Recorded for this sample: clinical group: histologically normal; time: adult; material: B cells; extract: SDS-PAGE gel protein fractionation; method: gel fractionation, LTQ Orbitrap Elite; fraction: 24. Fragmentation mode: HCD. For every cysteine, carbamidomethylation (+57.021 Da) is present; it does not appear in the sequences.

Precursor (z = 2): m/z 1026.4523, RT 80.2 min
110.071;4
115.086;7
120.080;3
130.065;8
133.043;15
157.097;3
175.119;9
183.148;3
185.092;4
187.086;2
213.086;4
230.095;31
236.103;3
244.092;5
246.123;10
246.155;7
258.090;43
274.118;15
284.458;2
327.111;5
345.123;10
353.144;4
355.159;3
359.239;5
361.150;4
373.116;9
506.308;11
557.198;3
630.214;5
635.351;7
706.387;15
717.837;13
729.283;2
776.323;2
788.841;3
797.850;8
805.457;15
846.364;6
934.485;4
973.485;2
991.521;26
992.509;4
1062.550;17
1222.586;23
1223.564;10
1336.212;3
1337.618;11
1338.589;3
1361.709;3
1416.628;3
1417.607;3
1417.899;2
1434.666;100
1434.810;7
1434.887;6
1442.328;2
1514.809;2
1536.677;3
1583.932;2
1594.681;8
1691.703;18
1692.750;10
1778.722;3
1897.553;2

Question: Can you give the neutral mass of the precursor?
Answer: A neutral mass of 2050.890 Da follows from (m/z − 1.00728) × 2.

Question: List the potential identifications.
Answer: SWSPCPDCAGEVAEFLAR
Conf.: 99%

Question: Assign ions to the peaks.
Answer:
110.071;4 [?]
115.086;7 [?]
120.080;3 [Imm-F]
130.065;8 [?]
133.043;15 [Imm-C(cam)]
157.097;3 [internal SP-CO]
175.119;9 [y1]
183.148;3 [?]
185.092;4 [internal SP]
187.086;2 [?]
213.086;4 [internal PD]
230.095;31 [internal PC-CO]
236.103;3 [?]
244.092;5 [?]
246.123;10 [a2]
246.155;7 [y2]
258.090;43 [internal PC]
274.118;15 [b2]
284.458;2 [?]
327.111;5 [internal SPC-H2O]
345.123;10 [internal SPC]
353.144;4 [?]
355.159;3 [?]
359.239;5 [y3]
361.150;4 [b3]
373.116;9 [internal CPD]
506.308;11 [y4]
557.198;3 [?]
630.214;5 [internal PDCAGE]
635.351;7 [y5]
706.387;15 [y6]
717.837;13 [y13++]
729.283;2 [?]
776.323;2 [?]
788.841;3 [y14-H2O++]
797.850;8 [y14++]
805.457;15 [y7]
846.364;6 [?]
934.485;4 [?]
973.485;2 [?]
991.521;26 [y9]
992.509;4 [?]
1062.550;17 [y10]
1222.586;23 [y11]
1223.564;10 [?]
1336.212;3 [?]
1337.618;11 [y12]
1338.589;3 [?]
1361.709;3 [?]
1416.628;3 [?]
1417.607;3 [?]
1417.899;2 [?]
1434.666;100 [y13]
1434.810;7 [?]
1434.887;6 [?]
1442.328;2 [?]
1514.809;2 [?]
1536.677;3 [?]
1583.932;2 [?]
1594.681;8 [y14]
1691.703;18 [?]
1692.750;10 [?]
1778.722;3 [?]
1897.553;2 [?]

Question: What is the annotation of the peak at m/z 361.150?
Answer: Peak m/z 361.150 -> b3: the first 3 residues (SWS), charge 1+.